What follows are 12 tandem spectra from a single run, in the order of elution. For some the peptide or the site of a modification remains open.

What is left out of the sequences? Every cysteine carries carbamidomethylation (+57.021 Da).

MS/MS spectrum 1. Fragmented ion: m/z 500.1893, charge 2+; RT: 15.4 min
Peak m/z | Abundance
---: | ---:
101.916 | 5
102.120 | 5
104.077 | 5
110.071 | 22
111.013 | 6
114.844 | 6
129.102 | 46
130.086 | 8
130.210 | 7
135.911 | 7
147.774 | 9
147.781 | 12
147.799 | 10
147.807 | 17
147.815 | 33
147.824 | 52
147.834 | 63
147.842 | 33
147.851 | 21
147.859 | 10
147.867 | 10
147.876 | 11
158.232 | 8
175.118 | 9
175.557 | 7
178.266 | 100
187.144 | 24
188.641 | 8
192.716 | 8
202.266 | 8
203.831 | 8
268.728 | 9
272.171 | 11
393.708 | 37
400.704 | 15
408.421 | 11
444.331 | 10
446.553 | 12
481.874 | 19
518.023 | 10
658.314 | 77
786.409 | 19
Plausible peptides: unidentified

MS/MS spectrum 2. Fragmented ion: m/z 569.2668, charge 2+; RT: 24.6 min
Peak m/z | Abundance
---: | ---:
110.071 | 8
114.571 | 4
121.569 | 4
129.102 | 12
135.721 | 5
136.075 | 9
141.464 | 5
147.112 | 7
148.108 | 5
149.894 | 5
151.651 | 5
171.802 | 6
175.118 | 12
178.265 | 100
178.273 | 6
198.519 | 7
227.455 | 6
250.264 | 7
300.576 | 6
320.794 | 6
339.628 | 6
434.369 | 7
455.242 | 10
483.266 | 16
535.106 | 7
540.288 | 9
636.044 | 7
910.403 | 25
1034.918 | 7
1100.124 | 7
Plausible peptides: no confident match

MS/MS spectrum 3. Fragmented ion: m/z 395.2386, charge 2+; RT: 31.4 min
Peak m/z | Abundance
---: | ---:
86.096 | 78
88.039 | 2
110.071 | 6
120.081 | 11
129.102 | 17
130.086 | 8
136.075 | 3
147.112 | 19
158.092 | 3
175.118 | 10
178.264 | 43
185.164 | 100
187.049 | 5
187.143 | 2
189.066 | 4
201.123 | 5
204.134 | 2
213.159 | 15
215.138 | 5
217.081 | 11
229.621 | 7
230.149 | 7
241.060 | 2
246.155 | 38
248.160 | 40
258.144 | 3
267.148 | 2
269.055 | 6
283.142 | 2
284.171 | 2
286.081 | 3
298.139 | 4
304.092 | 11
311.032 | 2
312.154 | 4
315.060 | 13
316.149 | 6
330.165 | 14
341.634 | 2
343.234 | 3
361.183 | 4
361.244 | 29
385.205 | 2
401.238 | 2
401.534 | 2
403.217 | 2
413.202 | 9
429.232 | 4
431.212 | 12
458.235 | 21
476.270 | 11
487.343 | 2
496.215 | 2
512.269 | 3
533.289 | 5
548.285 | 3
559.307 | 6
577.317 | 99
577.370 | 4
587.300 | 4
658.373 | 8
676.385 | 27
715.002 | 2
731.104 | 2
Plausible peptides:
- LVTDLTK: fairly confident, 95%
Precursor mass error: -2.2 ppm | Stretches of unproven order: none
Peak assignments: 147.112 = y1 +K, 248.160 = y2 +T, 361.244 = y3 +L, 476.270 = y4 +D, 577.317 = y5 +T, 676.385 = y6 +V, 213.159 = b2 +LV, 429.232 = b4 +TD, 129.102 = y1-H2O, 130.086 = y1-NH3, 230.149 = y2-H2O, 343.234 = y3-H2O, 559.307 = y5-H2O, 658.373 = y6-H2O, 185.164 = a2, 401.238 = a4, 187.143 = internal-LT-CO, 201.123 = internal-VT, 215.138 = internal-LT, 217.081 = internal-TD, 298.139 = internal-VTD-H2O, 312.154 = internal-TDL-H2O, 316.149 = internal-VTD, 330.165 = internal-TDL, 431.212 = internal-TDLT, 86.096 = immonium L/I, 88.039 = immonium D

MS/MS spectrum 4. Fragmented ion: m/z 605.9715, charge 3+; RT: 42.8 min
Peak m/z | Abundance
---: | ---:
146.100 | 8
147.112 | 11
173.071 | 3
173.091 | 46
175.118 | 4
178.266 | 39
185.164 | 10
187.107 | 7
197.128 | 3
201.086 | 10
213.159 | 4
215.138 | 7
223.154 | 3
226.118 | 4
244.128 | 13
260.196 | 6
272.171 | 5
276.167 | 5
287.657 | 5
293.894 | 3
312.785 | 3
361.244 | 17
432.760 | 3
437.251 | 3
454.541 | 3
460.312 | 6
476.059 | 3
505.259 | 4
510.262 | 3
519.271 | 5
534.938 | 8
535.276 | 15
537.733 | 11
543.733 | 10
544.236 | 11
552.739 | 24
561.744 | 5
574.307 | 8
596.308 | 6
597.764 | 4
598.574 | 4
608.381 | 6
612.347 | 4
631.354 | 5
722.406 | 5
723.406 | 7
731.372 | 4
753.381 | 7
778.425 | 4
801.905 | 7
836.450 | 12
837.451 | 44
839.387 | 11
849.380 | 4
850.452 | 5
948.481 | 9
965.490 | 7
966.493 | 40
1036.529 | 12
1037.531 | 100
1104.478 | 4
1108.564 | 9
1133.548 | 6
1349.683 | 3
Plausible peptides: unknown
A peptide near this m/z would explain some peaks: TAAENDFVTLK, 2+, precursor 604.81. Ions: 147.112 = y1, 173.091 = b2, 244.128 = b3, 260.196 = y2, 361.244 = y3, 460.312 = y4, 722.406 = y6, 836.450 = y7, 965.490 = y8, 1036.529 = y9

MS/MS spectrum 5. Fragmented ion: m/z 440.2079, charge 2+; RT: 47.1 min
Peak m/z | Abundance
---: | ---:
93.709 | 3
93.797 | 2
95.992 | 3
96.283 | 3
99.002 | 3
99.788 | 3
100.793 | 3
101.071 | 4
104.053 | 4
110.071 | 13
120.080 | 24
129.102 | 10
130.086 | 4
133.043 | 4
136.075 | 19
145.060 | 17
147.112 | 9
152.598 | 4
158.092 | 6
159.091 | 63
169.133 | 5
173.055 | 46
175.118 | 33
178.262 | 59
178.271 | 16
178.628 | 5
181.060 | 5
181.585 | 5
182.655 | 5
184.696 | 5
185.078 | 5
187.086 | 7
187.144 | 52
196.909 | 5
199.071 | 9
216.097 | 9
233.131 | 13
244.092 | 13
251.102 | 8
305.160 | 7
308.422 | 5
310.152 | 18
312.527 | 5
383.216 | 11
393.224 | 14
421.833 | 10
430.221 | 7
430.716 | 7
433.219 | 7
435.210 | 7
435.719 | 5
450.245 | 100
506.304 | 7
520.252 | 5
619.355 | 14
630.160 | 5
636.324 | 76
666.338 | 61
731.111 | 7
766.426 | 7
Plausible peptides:
- DGARSMSR: tentative, 55%
Peak assignments: 175.118 = y1 +R, 636.324 = y5, 173.055 = b2 +DG, 244.092 = b3 +A, 158.092 = y1-NH3, 310.152 = y5-NH3^2+, 145.060 = a2, 216.097 = a3, 104.053 = immonium M

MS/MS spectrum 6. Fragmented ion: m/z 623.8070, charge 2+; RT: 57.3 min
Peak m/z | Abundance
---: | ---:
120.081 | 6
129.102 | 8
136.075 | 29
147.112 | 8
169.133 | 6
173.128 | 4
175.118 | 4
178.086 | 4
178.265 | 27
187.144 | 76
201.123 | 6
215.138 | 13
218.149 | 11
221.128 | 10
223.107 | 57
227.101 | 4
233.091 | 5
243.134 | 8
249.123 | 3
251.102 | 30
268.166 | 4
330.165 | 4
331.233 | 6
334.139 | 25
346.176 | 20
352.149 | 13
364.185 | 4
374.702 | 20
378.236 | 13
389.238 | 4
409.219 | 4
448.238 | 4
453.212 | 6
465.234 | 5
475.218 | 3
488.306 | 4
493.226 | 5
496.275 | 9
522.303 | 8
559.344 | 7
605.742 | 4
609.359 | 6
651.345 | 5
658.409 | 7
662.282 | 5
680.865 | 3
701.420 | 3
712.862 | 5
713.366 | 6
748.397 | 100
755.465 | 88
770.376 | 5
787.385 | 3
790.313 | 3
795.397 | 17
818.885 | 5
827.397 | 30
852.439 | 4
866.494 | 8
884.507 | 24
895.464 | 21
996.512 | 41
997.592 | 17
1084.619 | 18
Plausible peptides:
- SYTFPELAYR: confident, 99%
Precursor mass error: -2.8 ppm | Stretches of unproven order: S1-Y2, A8-Y9
Peak assignments: 175.118 = y1 +R, 409.219 = y3 +AY, 522.303 = y4 +L, 651.345 = y5 +E, 748.397 = y6 +P, 374.702 = y6^2+, 895.464 = y7 +F, 448.238 = y7^2+, 996.512 = y8 +T, 251.102 = b2 +SY, 352.149 = b3 +T, 233.091 = b2-H2O, 334.139 = b3-H2O, 223.107 = a2, 215.138 = internal-EL-CO, 221.128 = internal-TF-CO, 227.101 = internal-PE, 243.134 = internal-EL, 249.123 = internal-TF, 346.176 = internal-TFP, 475.218 = internal-TFPE, 120.081 = immonium F, 136.075 = immonium Y
Probably mixed in: YSLEPVAVELK, 2+, precursor 624.35. Ions: 147.112 = y1, 364.185 = b3, 389.238 = y3, 488.306 = y4, 493.226 = b4, 559.344 = y5, 658.409 = y6, 755.465 = y7, 884.507 = y8, 997.592 = y9, 1084.619 = y10

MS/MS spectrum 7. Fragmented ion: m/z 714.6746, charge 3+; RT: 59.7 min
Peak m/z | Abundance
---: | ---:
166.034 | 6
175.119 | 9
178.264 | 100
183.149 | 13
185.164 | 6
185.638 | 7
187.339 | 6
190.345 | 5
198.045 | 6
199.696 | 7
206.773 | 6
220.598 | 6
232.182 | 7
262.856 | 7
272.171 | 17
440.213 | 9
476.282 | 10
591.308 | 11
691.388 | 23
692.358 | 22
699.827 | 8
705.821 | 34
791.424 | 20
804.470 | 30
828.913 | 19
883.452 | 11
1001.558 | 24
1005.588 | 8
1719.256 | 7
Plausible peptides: unassigned

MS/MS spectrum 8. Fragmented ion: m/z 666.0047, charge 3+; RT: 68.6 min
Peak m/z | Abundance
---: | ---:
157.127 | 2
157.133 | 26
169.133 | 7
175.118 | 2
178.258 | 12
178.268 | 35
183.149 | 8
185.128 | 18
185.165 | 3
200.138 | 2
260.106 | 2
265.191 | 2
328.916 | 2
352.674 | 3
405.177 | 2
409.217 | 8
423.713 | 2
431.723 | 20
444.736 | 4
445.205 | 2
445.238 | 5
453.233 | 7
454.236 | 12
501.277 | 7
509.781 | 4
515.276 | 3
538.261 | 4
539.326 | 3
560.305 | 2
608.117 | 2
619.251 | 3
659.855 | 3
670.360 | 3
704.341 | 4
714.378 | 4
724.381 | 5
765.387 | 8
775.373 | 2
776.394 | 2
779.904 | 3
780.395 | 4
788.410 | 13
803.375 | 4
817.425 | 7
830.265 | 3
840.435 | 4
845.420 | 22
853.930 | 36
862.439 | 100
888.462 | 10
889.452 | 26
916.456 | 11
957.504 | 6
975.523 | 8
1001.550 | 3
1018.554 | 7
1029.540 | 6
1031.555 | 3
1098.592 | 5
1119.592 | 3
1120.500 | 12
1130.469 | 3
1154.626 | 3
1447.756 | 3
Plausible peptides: unidentified

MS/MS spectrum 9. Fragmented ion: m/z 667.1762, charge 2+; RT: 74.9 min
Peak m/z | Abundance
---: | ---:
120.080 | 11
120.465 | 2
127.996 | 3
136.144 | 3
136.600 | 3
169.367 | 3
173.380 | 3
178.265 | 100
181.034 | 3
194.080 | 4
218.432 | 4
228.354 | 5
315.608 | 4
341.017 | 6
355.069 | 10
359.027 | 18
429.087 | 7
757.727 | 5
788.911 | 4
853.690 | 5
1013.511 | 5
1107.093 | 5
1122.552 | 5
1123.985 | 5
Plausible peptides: not identified

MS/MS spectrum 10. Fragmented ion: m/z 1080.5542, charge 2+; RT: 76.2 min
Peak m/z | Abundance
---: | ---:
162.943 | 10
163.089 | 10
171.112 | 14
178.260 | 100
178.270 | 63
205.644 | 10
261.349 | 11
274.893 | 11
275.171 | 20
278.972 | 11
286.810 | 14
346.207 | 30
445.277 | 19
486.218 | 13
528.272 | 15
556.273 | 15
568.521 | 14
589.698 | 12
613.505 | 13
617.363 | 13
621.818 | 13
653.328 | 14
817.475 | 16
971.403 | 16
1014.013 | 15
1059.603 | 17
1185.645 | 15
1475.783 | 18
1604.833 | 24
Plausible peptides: not identified

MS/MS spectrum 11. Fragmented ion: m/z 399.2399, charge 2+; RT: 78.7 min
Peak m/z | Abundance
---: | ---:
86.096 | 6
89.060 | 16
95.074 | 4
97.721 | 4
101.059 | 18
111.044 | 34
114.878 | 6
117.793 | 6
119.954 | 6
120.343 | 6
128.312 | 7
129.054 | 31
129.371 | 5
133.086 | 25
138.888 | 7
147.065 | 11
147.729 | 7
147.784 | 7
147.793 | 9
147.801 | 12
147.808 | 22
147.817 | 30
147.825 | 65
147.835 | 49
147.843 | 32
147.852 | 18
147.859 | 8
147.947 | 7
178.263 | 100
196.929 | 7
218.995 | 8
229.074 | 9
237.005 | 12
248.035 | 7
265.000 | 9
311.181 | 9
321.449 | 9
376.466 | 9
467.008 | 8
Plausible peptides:
- RPGRSPK: tentative, 60%
Peak assignments: 311.181 = b3 +RPG

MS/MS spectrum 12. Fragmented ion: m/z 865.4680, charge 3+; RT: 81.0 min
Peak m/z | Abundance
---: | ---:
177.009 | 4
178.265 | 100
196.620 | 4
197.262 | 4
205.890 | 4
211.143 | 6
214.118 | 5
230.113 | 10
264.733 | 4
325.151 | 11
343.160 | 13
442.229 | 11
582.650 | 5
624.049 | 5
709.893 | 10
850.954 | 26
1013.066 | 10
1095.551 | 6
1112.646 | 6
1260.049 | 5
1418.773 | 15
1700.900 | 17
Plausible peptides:
- [Acetyl]-ATQVEPLLPGGAPLLQAEEHGGLVR: tentative, 60%
Peak assignments: 1095.551 = y10, 1418.773 = y13 +PLL, 709.893 = y13^2+, 1700.900 = y17, 850.954 = y17^2+, 343.160 = b3 +[Acetyl]-ATQ, 442.229 = b4 +V, 325.151 = b3-H2O

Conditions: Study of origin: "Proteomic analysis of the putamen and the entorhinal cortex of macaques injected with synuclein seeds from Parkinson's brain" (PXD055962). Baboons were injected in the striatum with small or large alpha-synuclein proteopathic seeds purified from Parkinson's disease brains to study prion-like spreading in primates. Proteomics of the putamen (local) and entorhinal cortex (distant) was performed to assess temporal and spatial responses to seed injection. Sample details: organism: Papio (baboon). Proteins were subjected to digestion with trypsin. For these measurements the instrument was Orbitrap Fusion Lumos and fragmentation was done by HCD.